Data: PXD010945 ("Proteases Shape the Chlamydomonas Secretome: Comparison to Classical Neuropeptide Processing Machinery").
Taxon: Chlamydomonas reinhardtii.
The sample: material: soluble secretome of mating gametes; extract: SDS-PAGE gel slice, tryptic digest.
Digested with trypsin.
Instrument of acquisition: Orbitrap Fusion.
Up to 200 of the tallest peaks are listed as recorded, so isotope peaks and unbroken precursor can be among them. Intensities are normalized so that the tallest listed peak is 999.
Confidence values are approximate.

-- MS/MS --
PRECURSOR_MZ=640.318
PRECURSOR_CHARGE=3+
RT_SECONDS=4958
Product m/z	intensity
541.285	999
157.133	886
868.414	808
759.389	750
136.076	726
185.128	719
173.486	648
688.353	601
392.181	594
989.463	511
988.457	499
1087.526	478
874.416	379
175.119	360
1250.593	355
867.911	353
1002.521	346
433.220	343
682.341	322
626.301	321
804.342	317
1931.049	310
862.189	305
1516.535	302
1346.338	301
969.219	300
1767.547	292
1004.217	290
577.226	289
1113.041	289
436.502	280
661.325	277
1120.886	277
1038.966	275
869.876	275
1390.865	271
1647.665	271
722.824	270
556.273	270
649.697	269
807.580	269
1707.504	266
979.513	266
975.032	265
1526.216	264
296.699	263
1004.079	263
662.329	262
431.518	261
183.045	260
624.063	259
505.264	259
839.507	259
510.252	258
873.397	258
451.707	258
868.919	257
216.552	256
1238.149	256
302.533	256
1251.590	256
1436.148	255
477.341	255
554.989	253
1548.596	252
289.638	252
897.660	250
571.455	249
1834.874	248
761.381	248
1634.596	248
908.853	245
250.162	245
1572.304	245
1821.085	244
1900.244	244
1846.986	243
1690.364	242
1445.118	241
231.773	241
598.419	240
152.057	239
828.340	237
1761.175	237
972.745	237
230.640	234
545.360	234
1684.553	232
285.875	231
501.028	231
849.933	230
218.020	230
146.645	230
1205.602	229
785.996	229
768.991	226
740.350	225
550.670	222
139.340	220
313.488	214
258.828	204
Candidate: LAANADLYVNDAFGTAHR
Certainty: 99%
Order not fixed by the main ion series: L1-A2, A3-D6, G14-H17
Ion assignments: 175.119 (y1); 541.285 (y5); 688.353 (y6); 759.389 (y7); 874.416 (y8); 988.457 (y9); 1087.526 (y10); 1250.593 (y11); 682.341 (y12 2+); 867.911 (y16 2+); 185.128 (b2); 556.273 (b6); 157.133 (a2); 392.181 (int DLY); 136.076 (Imm-Y); 989.463 (y9 isotope); 1251.590 (y11 isotope)